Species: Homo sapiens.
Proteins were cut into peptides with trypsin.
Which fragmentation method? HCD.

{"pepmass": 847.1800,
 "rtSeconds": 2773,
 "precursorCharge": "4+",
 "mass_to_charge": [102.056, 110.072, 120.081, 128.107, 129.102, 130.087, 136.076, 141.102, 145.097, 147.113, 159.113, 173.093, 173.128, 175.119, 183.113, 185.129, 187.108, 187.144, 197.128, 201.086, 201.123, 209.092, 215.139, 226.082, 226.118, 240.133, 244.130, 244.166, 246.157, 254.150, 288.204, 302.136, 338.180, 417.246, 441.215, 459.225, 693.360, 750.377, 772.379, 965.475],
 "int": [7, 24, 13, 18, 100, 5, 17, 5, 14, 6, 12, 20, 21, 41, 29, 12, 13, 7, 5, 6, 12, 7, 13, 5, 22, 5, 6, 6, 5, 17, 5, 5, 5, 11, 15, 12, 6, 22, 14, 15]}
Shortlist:
1. VTAEDKGTGNKNKITITN[Deamidated]DQNRLTPEEIER	35%
2. VTAEDKGTGNKNKITITNDQN[Deamidated]RLTPEEIER	10%
3. VTAEDKGTGNKNKITITNDQ[Deamidated]NRLTPEEIER	10%
Positional isomers that this scan does not fully resolve.
Precursor neutral mass: 3384.691 Da
Annotated peaks (top candidate): imm. E 102.056, a2 173.128, y1 175.119, b2-H2O 183.113, b2 201.123, a3 244.166, b3-H2O 254.150, int. TAE 302.136, y3 417.246, y12^2 750.377, y6 772.379, y16^2 965.475